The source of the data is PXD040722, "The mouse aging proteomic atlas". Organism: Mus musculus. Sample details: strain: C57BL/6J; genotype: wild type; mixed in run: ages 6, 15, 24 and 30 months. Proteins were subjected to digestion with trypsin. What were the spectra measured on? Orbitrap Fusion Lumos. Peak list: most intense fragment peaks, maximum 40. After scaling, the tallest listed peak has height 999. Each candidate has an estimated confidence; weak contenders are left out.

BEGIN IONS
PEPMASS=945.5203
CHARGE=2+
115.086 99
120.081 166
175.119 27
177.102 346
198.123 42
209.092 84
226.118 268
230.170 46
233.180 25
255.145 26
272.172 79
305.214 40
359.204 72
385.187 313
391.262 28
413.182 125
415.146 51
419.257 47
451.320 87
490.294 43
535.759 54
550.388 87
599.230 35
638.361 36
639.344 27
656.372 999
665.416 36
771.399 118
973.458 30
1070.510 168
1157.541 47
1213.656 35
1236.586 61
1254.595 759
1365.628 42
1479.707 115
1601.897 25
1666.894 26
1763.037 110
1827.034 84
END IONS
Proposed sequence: (tmtpro)-NAM(ox)TLM(ox)NLDVK(tmtpro)
Confidence: 90%
Molecular formula: C68[13C]14H142N16[15N]4O25S2
Mass error: +0.7 ppm
Explained intensity: 8%
Bond coverage: 5 of 10
Protein's organism: Mus musculus
Order not shown by the fragments: M3-L8
Identified fragments:
305.214 → cleaved tag
391.262 → a1
419.257 → b1
451.320 → y1
490.294 → b2
550.388 → y2
665.416 → y3